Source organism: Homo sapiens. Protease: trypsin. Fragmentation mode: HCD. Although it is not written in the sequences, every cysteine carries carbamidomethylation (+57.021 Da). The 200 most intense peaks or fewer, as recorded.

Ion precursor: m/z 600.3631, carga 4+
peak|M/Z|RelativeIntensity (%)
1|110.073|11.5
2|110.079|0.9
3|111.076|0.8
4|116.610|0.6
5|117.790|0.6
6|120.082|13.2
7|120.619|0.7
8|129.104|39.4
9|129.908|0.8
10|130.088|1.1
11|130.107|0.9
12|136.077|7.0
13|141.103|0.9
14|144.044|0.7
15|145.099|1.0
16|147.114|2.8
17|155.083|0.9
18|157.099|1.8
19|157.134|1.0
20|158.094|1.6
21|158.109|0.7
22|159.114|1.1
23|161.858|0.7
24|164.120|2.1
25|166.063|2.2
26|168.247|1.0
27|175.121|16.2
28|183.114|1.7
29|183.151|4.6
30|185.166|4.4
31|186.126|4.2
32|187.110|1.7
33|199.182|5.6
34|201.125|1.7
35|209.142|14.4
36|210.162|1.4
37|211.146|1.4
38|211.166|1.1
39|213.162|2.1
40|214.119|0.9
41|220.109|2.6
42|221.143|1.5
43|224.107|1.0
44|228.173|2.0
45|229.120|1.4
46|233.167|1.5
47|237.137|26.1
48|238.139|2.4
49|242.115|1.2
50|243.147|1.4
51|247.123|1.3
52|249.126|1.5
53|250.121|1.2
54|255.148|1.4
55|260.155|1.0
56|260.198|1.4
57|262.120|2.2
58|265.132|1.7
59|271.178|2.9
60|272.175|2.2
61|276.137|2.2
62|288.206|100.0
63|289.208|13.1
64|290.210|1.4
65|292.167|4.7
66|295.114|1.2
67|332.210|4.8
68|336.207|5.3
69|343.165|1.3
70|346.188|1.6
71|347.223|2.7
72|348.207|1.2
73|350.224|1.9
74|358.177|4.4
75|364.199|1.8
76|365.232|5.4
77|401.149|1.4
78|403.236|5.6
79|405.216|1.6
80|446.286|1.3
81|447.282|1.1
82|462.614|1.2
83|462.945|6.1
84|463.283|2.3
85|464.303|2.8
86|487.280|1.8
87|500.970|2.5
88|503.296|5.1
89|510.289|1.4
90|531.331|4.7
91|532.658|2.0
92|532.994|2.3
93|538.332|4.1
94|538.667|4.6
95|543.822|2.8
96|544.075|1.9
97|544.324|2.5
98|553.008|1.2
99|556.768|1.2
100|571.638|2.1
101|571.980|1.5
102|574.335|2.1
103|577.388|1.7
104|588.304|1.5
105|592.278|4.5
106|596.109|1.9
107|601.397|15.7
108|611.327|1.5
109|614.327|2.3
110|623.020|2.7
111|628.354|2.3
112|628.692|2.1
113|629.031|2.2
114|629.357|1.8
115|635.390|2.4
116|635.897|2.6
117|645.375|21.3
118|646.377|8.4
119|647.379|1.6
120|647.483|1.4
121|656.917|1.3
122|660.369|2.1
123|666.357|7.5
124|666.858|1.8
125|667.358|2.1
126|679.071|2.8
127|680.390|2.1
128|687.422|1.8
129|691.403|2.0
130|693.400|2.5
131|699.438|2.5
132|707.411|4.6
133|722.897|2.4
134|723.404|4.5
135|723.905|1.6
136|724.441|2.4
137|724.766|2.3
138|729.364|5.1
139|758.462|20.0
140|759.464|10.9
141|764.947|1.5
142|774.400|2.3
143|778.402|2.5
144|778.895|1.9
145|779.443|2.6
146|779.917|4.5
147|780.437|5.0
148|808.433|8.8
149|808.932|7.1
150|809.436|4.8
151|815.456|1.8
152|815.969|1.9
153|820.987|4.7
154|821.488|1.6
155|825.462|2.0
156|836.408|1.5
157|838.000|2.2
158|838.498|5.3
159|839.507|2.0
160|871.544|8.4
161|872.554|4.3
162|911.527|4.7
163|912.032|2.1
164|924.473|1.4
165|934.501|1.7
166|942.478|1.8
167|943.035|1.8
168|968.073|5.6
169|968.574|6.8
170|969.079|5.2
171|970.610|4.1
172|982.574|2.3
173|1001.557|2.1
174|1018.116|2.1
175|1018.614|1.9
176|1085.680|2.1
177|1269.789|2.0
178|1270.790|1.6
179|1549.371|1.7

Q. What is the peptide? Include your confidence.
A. KVHVIFNYKGKNVLINKDIR - 99%

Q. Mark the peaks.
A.
175.121: y1+
288.206: y2+
403.236: y3+
531.331: y4+
645.375: y5+
758.462: y6+
871.544: y7+
970.610: y8+
1269.789: y11+
635.390: y11++
699.438: y12++
838.000: y14++
911.527: y15++
968.073: y16++
228.173: b2+
365.232: b3+
464.303: b4+
577.388: b5+
838.498: b7+
1001.557: b8+
820.987: b14++
158.094: y1-NH3+
271.178: y2-NH3+
628.354: y5-NH3+
210.162: b2-H2O+
211.146: b2-NH3+
347.223: b3-H2O+
348.207: b3-NH3+
446.286: b4-H2O+
447.282: b4-NH3+
596.109: p-NH3++++
185.166: internal VI-CO
186.126: internal KG
201.125: internal DI-CO
209.142: internal VH-CO
213.162: internal VI
214.119: internal NV
229.120: internal DI
237.137: internal VH
243.147: internal KN
262.120: internal FN
292.167: internal YK
336.207: internal VHV
350.224: internal HVI
358.177: internal NKD
110.073: imm(H)
120.082: imm(F)
136.077: imm(Y)
111.076: imm(H) isotope
238.139: internal VH isotope
289.208: y2+ isotope
290.210: y2+ 2nd isotope
629.357: y5-NH3+ isotope
635.897: y11++ isotope
646.377: y5+ isotope
647.379: y5+ 2nd isotope
759.464: y6+ isotope
821.488: b14++ isotope
839.507: b7+ isotope
872.554: y7+ isotope
912.032: y15++ isotope
968.574: y16++ isotope
969.079: y16++ 2nd isotope
1270.790: y11+ isotope

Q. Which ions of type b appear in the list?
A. b2, b3, b4, b5, b7, b8 and b14.